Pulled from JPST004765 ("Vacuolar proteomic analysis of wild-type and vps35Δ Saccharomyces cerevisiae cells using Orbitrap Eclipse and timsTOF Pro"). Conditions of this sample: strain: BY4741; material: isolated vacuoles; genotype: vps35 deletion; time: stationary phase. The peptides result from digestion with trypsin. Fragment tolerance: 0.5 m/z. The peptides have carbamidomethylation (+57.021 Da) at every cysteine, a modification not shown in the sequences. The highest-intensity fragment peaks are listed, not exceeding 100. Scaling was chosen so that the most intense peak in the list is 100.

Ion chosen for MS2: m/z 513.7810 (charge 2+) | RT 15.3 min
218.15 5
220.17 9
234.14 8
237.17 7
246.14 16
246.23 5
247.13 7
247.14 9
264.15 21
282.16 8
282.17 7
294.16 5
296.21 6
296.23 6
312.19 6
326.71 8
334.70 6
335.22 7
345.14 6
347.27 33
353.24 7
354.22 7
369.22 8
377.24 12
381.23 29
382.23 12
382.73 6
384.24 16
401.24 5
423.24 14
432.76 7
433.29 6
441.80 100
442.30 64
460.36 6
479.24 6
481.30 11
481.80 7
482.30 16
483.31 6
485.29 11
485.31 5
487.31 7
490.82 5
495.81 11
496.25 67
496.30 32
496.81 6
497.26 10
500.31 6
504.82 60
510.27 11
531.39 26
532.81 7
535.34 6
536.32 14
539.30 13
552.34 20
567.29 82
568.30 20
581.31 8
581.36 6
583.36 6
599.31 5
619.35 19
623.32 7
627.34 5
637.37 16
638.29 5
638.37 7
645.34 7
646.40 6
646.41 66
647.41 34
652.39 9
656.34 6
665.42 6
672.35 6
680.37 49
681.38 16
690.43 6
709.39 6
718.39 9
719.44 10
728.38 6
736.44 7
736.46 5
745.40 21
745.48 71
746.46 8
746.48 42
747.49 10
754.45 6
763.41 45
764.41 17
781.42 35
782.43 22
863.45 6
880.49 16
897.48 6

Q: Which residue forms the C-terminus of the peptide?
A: K, that is, lysine.

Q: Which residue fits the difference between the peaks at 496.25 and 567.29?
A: For a gap of 71.04, the match is alanine (A), with residue mass 71.04.

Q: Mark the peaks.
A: 246.14 (y2 +VK), 347.27 (y3 +T), 460.36 (y4 +L), 531.39 (y5 +A), 646.41 (y6 +D), 745.48 (y7 +V), 441.80 (y8²⁺ +H), 485.29 (y9²⁺ +S), 282.16 (b3 +GSH), 381.23 (b4 +V), 496.25 (b5 +D), 567.29 (b6 +A), 680.37 (b7 +L), 781.42 (b8 +T), 880.49 (b9 +V), 264.15 (b3-H2O), 763.41 (b8-H2O), 353.24 (a4), 539.30 (a6), 652.39 (a7), 504.82 (precursor-H2O²⁺), 568.30 (b6 13C), 647.41 (y6 13C), 681.38 (b7 13C), 746.46 (y7 13C), 764.41 (b8-H2O 13C), 782.43 (b8 13C)

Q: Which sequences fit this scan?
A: GSHVDALTVK
Assignment confidence: secure, 99%

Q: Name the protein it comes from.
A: Vacuolar aminopeptidase 1 (APE1, P14904), residues 130 to 139.